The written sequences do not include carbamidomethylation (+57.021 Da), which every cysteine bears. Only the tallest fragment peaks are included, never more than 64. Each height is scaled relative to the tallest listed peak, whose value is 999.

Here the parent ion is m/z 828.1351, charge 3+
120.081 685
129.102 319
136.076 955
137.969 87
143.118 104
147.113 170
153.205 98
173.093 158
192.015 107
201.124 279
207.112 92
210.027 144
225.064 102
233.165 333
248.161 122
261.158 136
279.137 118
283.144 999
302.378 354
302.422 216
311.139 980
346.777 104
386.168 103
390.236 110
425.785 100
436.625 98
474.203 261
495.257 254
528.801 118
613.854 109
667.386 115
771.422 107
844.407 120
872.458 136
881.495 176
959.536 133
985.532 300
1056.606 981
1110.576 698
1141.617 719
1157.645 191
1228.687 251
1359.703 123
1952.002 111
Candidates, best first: {"FIGDKPDVIVGIATPSAQALVAATK": 0.90}
Modified residues: none | Chemical formula: C113H188N28O34 | Theoretical neutral mass: 2481.3843 Da | Error: -0.3 ppm | Share of listed intensity explained: 39% | Bond coverage: 11 of 24 | Measured neutral mass: 2481.383 Da | Order not fixed by the main ion series: F1-I2, G3-V8, V10-G11, S16-V21
Annotation: y11 at 1056.606, b11 at 1141.617, imm F at 120.081, a2 at 233.165, y1-H2O at 129.102, b9 at 985.532, y13 at 1228.687, y12 at 1157.645, y1 at 147.113, b8 at 872.458, b2 at 261.158, y10 at 959.536, y2 at 248.161, y11++ at 528.801, y4 at 390.236

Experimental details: Digested with trypsin. The data come from Orbitrap Fusion. Peaks come from MaxQuant's processed lists, in which most multiply charged fragments are given as 1+.